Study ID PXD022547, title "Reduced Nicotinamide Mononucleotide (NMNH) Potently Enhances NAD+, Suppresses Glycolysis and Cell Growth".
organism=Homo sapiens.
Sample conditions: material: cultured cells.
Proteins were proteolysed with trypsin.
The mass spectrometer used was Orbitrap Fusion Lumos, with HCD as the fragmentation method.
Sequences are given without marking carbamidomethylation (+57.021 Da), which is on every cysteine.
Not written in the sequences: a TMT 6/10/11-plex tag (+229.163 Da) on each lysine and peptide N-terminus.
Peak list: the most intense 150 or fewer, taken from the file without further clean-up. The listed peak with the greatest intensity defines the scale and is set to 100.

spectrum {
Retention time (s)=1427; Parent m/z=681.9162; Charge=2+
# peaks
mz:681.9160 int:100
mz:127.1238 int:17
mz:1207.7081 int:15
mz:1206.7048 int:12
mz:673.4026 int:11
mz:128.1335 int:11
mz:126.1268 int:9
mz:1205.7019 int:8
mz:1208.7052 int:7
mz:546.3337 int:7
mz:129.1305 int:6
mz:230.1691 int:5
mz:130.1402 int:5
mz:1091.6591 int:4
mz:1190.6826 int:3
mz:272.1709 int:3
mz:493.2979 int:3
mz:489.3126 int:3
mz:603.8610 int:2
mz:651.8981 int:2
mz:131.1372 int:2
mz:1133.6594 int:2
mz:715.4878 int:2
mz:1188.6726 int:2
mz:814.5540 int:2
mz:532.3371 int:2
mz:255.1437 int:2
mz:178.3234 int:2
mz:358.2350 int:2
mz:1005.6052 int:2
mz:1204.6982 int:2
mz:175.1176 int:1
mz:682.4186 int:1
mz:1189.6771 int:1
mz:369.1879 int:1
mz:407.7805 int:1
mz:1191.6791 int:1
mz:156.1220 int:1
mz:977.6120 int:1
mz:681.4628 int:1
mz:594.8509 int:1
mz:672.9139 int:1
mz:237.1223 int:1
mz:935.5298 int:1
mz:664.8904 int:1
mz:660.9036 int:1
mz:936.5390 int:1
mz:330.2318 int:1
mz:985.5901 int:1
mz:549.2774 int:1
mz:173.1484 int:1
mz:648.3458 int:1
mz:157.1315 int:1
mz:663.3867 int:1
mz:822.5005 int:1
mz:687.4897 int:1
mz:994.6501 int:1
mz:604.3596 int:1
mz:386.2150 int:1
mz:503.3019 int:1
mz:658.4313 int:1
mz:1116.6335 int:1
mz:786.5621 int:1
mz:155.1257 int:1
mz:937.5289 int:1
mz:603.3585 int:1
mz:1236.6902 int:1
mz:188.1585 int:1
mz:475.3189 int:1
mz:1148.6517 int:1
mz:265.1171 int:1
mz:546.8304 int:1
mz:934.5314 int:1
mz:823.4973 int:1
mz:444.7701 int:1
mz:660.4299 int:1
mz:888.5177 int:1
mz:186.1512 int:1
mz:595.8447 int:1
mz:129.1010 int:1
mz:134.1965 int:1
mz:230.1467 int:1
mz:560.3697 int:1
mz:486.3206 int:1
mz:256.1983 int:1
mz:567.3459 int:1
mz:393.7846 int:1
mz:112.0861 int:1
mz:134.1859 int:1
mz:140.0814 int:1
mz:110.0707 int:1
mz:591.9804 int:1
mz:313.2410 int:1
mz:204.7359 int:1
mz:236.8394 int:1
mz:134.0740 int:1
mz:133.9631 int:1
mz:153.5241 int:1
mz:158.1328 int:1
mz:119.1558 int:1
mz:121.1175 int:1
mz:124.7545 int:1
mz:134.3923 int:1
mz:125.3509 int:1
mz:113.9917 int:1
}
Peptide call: QKVYNPR (prob. 99%)
Modifications: only the fixed ones
Calculated monoisotopic mass: 1361.8185 Da
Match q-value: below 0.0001
From protein: ATP-dependent RNA helicase DHX15 (DHX15, O43143)
Species: Homo sapiens
Fragment assignments:
mz,ion
112.0861,Imm-R-NH3
126.1268,reporter
127.1238,reporter
128.1335,reporter
129.1305,reporter
130.1402,reporter
131.1372,reporter
175.1176,y1
230.1691,cleaved tag
255.1437,y2-NH3
272.1709,y2
330.2318,a1
369.1879,y3-NH3
386.2150,y3
489.3126,b4^2+
503.3019,y6^2+
546.3337,b5^2+
546.8304,b5^2+ M+1
549.2774,y4
648.3458,y5
672.9139,prec-H2O^2+
673.4026,prec-NH3^2+
681.9160,prec^2+
682.4186,prec^2+ M+1
687.4897,a2
715.4878,b2
786.5621,a3
814.5540,b3
977.6120,b4
1005.6052,y6
1091.6591,b5